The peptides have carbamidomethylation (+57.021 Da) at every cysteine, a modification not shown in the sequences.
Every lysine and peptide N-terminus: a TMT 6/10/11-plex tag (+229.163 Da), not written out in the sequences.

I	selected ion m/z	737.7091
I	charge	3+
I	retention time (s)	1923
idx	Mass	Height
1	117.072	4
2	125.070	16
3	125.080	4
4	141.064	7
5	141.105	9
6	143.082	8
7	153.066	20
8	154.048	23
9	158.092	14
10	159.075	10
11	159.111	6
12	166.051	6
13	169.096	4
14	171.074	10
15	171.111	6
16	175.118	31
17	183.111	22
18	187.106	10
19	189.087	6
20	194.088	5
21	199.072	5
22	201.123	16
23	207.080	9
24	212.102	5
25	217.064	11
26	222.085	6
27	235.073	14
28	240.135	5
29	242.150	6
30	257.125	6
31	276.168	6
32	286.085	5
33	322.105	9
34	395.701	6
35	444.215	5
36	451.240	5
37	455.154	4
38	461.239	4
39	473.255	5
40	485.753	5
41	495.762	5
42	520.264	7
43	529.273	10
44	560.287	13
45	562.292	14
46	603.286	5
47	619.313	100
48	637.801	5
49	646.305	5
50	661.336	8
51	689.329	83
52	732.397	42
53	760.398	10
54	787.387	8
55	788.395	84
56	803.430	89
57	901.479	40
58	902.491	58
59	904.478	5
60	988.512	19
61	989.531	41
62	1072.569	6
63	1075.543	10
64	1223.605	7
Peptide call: GEGSEVLSSM(+15.99)SVALGTANTR
Estimated probability: 99%
Modified residues: oxidation on M10
Chemical formula: C87[13C]4H156N25[15N]O35S
Intensity explained: 79%
Bond coverage: 16 of 19
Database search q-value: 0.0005
Measured neutral mass: 2210.105 Da
Stretches of unproven order: G1-G3, A17-N18
Peak labels: 141.064 internal-GT-H2O, 158.092 y1-NH3, 159.075 internal-GT, 159.111 internal-SV-CO, 169.096 internal-SV-H2O, 171.111 internal-VA, 175.118 y1, 183.111 internal-LS-H2O, 187.106 internal-SV, 201.123 internal-LS, 207.080 internal-SM(+15.99)-CO, 217.064 internal-SM(+15.99)-H2O, 235.073 internal-SM(+15.99), 242.150 internal-ALG, 276.168 y2, 322.105 internal-SSM(+15.99), 444.215 y4-NH3, 461.239 y4, 473.255 b3, 560.287 b4, 562.292 y5, 619.313 y6, 661.336 a5, 689.329 b5, 732.397 y7, 760.398 a6, 788.395 b6, 803.430 y8, 901.479 b7, 902.491 y9, 988.512 b8, 989.531 y10, 1072.569 y11-CH4SO, 1075.543 b9, 1223.605 y12

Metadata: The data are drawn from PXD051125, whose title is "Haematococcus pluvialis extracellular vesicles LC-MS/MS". Sample conditions: organism: Haematococcus pluvialis; material: extracellular vesicles from culture medium; treatment: high light (350 µmol/m2/s) and sodium acetate (45 mM) stress; extract: exosome protein extraction kit, tryptic peptides; method: TMT labelling, HPLC fractionation, LC-MS/MS. Protein cleavage by trypsin.